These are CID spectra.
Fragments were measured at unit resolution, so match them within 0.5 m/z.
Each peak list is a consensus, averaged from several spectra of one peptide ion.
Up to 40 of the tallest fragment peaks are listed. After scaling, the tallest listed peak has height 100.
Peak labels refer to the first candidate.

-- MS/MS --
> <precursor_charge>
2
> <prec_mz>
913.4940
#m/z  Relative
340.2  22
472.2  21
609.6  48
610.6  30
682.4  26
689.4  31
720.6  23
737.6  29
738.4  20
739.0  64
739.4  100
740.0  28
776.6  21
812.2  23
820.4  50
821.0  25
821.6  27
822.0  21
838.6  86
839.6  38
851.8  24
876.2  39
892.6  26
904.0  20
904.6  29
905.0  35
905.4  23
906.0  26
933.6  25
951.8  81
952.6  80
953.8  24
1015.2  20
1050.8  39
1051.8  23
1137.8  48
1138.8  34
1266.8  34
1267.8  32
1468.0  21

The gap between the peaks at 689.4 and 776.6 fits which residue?
The difference is 87.2, which corresponds to serine (S), residue mass 87.0.

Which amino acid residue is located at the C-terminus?
Arginine (R).

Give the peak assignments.
609.6 y5, 737.6 y6, 838.6 y7, 951.8 y8, 1050.8 y9, 1137.8 y10, 1266.8 y11, 739.4 y13^2, 820.4 y14^2, 689.4 b6, 776.6 b7, 1468.0 b13, 720.6 y6-NH3, 933.6 y8-H2O, 904.6 prec-H2O^2, 839.6 y7 13C, 1051.8 y9 13C, 1138.8 y10 13C, 1267.8 y11 13C

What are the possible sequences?
GEYPIESVLTQHLIAR (0.99)

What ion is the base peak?
The peak at m/z 739.4 is y13^2: the last 13 residues (PIESVLTQHLIAR), charge 2+.

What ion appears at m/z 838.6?
You are looking at y7 at m/z 838.6, which corresponds to the last 7 residues (TQHLIAR), charge 1+.

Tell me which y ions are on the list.
y5, y6, y7, y8, y9, y10, y11, y13 and y14.